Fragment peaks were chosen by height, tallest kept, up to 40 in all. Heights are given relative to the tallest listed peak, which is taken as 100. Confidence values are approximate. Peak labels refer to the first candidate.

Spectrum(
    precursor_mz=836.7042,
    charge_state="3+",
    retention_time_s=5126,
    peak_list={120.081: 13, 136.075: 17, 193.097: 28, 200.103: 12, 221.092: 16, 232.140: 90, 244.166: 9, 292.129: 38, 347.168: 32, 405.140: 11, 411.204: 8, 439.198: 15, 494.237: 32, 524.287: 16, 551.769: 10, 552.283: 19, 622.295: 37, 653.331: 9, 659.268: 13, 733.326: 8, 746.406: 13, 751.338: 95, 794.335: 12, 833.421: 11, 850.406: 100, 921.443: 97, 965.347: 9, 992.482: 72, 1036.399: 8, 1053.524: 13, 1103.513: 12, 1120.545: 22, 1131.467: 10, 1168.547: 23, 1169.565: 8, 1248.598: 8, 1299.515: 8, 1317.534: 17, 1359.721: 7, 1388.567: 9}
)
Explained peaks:
| m/z | ion |
|---|---|
| 120.08 | imm F |
| 136.08 | imm Y |
| 193.10 | a2 |
| 200.10 | int AQ |
| 221.09 | b2 |
| 232.14 | y2 |
| 292.13 | b3 |
| 347.17 | y3 |
| 411.20 | a4 |
| 439.20 | b4 |
| 494.24 | y4 |
| 524.29 | a5 |
| 551.77 | y10-H2O²⁺ |
| 552.28 | b5 |
| 622.30 | y5 |
| 653.33 | b6 |
| 733.33 | y6-H2O |
| 751.34 | y6 |
| 850.41 | y7 |
| 921.44 | y8 |
| 992.48 | y9 |
| 1103.51 | y10-NH3 |
| 1120.55 | y10 |
| 1131.47 | b10 |
| 1248.60 | y12 |
| 1299.52 | b12-H2O |
| 1317.53 | b12 |
| 1388.57 | b13 |
Sequences that fit:
1. GYAFLTM[Oxidation]DSEEGAQAAVEQFN[Deamidated]GR [confident, 99%]
Mods: oxidation on M7 and deamidation on N21
Theoretical neutral mass: 2507.0911 Da
Cleavages seen: 17 of 22
Protein: RRM domain-containing protein (KIW84_023984, A0A9D4YED9)
Protein positions: 128-150
Protein's organism: Pisum sativum
Neutral mass: 2507.091 Da
Order taken from the database: G1-Y2, M7-E10, G22-R23

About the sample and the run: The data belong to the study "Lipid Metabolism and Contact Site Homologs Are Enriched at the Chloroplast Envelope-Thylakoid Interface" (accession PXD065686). This sample is of Lathyrus oleraceus origin. Recorded for this sample: material: chloroplast membrane fraction; extract: sucrose gradient membrane fraction, in-gel tryptic digest. Proteolytic enzyme: trypsin. The measurements were made on Orbitrap Eclipse.